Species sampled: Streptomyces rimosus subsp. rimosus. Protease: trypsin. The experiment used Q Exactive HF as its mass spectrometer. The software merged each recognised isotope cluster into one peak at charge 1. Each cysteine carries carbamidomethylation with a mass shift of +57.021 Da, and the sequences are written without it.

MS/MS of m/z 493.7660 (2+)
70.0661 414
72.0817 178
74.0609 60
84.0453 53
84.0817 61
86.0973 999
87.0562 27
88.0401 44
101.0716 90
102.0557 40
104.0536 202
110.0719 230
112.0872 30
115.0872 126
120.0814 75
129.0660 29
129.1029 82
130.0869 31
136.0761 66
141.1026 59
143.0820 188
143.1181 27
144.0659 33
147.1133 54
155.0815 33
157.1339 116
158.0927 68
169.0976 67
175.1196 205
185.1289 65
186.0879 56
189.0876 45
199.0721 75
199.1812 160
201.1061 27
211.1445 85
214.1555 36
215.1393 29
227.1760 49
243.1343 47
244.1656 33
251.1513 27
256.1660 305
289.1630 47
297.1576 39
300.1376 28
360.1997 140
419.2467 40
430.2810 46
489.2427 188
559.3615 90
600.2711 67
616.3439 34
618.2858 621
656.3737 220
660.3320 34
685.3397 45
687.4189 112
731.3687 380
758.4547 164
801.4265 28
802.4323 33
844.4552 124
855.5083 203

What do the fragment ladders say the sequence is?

Neutral precursor mass: 985.517 Da, from m/z 493.7660 at charge 2+.

Take water plus a proton (19.018) as the start and read the y series from the C-terminus:
y1 175.1196: +156.1018 = R
y? 289.1630: +114.0434 = a mass that would fit N, or G + G
y? 360.1997: +71.0367 = A
y? 489.2427: +129.0430 = E
y? 618.2858: +129.0431 = E
y? 731.3687: +113.0829 = L/I
y? 844.4552: +113.0865 = L/I
Final y -> MH+: 142.07 = a mass that would fit A + A

b series (read from the N-terminus; start 1.007, a proton):
b2 143.0820: +142.0747 = a mass that would fit A + A
b3 256.1660: +113.0840 = L/I

What the steps support is <gap 142.0747>LLEEA<gap 114.0434>R; they leave the rest open. L stands for leucine or isoleucine, which have the same mass.

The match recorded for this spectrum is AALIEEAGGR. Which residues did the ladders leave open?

AA weighs 142.074, for the gap of 142.0747.
GG weighs 114.043, for the gap of 114.0434.
Peptide mass: 985.519 Da (calculated).

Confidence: 99%
Matched peaks: y1 +R (175.1196), y3 +GG (289.1630), y4 +A (360.1997), y5 +E (489.2427), y6 +E (618.2858), y7 +I (731.3687), y8 +L (844.4552), b2 +AA (143.0820), b3 +L (256.1660), y1-NH3 (158.0927), y6-H2O (600.2711), a2 (115.0872), int. AG-CO (101.0716), int. AG (129.0660), int. AL-CO (157.1339), int. AL (185.1289), int. AGG (186.0879), int. LI-CO (199.1812), int. IE-CO (215.1393), int. LI (227.1760), int. IE (243.1343), imm. E-H2O (84.0453), imm. L/I (86.0973), imm. E (102.0557), imm. R-NH3 (112.0872)